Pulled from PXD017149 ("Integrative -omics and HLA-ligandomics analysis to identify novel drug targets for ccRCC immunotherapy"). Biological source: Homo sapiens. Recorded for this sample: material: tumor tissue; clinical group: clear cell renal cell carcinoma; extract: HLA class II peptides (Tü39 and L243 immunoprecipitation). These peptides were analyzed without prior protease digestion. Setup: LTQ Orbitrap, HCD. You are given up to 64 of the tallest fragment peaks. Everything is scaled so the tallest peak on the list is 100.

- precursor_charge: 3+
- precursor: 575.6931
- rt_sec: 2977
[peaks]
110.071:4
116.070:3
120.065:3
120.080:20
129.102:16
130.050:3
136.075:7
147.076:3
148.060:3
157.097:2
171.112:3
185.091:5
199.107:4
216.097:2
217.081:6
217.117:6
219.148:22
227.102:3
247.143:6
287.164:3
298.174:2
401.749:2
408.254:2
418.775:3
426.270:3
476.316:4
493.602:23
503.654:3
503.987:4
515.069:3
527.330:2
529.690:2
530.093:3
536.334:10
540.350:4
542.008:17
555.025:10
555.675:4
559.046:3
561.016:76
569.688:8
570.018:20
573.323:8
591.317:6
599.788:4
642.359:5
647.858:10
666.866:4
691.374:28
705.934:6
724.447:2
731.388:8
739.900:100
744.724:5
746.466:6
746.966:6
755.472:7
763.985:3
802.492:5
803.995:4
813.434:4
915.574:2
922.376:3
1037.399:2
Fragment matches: y1 (120.065), y2 (217.117), y12^2+ (763.985), y13^3+ (542.008), b2 (199.107), b3 (298.174), b7^2+ (418.775), y6-18 (724.447), y11-17^2+ (705.934), y12-17^2+ (755.472), y13-17^2+ (803.995), b12-17^2+ (746.466), a2 (171.112), parent-18^3+ (569.688), parent-17^3+ (570.018), imm. F (120.080), b12-17^2+ 13C (746.966)
Putative peptide: TPVIRLRFKRLQPT
Confidence: probable
Modifications: none; Elemental formula: C79H137N25O18; Calculated mass: 1724.0573 Da; Precursor error: +0.1 ppm; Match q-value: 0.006; Source protein: Growth arrest-specific protein 6 (GAS6, Q14393); Measured neutral mass: 1724.057 Da; Residues whose order the peaks leave open: I4-R7, F8-Q12